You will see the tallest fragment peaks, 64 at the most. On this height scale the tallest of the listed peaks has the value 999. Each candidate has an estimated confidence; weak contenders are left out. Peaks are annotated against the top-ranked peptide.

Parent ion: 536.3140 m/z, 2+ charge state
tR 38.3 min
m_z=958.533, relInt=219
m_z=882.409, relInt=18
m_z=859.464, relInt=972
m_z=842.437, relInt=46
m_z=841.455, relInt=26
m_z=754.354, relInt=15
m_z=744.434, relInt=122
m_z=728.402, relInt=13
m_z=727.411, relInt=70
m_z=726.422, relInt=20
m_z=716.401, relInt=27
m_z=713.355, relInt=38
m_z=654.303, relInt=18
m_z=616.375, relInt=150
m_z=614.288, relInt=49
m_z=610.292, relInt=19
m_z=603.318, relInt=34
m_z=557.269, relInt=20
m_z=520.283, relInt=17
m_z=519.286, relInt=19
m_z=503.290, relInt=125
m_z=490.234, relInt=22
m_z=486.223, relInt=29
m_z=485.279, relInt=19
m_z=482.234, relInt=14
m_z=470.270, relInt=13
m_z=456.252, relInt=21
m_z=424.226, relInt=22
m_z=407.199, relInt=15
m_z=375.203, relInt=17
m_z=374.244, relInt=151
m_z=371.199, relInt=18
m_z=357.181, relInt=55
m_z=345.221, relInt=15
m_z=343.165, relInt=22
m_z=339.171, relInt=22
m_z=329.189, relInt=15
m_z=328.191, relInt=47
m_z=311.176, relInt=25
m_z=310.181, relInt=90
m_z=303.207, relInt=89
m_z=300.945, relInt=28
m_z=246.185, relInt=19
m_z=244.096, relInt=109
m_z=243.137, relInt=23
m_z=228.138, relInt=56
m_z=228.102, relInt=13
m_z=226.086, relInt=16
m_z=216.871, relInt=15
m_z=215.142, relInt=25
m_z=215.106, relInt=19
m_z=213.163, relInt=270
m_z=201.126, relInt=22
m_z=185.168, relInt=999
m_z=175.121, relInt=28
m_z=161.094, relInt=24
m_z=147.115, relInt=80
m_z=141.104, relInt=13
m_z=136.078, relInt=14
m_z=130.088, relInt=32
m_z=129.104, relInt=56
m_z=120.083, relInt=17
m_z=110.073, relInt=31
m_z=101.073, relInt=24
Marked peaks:
147.115  y(1) +K
246.185  y(2) +V
303.207  y(3) +G
374.244  y(4) +A
503.290  y(5) +E
616.375  y(6) +L
744.434  y(7) +Q
859.464  y(8) +D
958.533  y(9) +V
213.163  b(2) +IV
328.191  b(3) +D
456.252  b(4) +Q
129.104  y(1)-H2O
130.088  y(1)-NH3
485.279  y(5)-H2O
726.422  y(7)-H2O
727.411  y(7)-NH3
841.455  y(8)-H2O
842.437  y(8)-NH3
310.181  b(3)-H2O
185.168  a(2)
215.106  int. VD
215.142  int. LE-CO
228.138  int. AGV
243.137  int. LE
244.096  int. DQ
343.165  int. VDQ
357.181  int. DQL
371.199  int. QLE
486.223  int. DQLE
101.073  imm Q
Sequence: IVDQLEAGVK [0.99]
Mass error: +15.2 ppm | Explained intensity: 85% | Bonds covered: 9 of 9 | Protein: Dihydrolipoyl dehydrogenase (lpdA, A0A1D2L484) | Protein positions: 96-105 | Protein's organism: Brochothrix thermosphacta | Precursor neutral mass: 1070.613 Da | Order taken from the database: none

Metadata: Experimental condition: material: bacterial cells; medium: meat simulation medium; time: exponential growth phase. Protease: trypsin. These are HCD spectra acquired on Q Exactive HF-X.